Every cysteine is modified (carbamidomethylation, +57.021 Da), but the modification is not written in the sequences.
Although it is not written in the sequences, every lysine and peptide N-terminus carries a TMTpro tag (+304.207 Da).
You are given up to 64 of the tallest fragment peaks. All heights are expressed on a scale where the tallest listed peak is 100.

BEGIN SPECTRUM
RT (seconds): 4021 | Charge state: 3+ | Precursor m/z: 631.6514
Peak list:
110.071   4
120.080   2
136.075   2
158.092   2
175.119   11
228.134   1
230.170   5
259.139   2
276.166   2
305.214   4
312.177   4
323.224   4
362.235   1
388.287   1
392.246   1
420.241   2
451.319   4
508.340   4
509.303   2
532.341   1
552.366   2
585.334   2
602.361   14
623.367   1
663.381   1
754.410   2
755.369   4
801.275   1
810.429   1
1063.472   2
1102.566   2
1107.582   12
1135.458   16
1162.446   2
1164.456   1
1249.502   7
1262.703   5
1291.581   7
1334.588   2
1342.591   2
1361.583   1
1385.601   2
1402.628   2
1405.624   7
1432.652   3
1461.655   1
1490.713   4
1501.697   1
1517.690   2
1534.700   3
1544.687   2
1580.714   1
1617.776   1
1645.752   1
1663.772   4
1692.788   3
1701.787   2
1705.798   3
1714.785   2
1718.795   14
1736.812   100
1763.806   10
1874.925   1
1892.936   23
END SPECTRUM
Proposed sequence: SVGGSGGGSFGDNLVTR + a sodium ion in place of a proton (+21.982 Da) (site open)
P(correct): 0.40
Interpreted peaks:
- 175.12: y1+
- 276.17: y2+
- 602.36: y5+
- 1402.63: y15+
- 1501.70: y16+
- 392.25: b1+
- 1291.58: b12+
- 1405.62: b13+
- 1617.78: b15+
- 158.09: y1-NH3+
- 259.14: y2-NH3+
- 585.33: y5-NH3+
- 1385.60: y15-NH3+
- 1701.79: b16-NH3+
- 1892.94: prec+
- 120.08: imm(F)
- 305.21: intact tag

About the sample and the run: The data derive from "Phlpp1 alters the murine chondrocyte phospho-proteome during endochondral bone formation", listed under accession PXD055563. The sample derives from Mus musculus. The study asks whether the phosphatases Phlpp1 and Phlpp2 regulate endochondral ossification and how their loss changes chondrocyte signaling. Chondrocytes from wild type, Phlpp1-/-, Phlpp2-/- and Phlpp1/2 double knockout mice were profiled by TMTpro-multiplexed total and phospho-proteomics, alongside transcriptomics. Experimental condition: material: chondrocytes; extract: total protein (unenriched); fraction: 12. Digestion protease: trypsin. Note that the instrument was Orbitrap Fusion Lumos.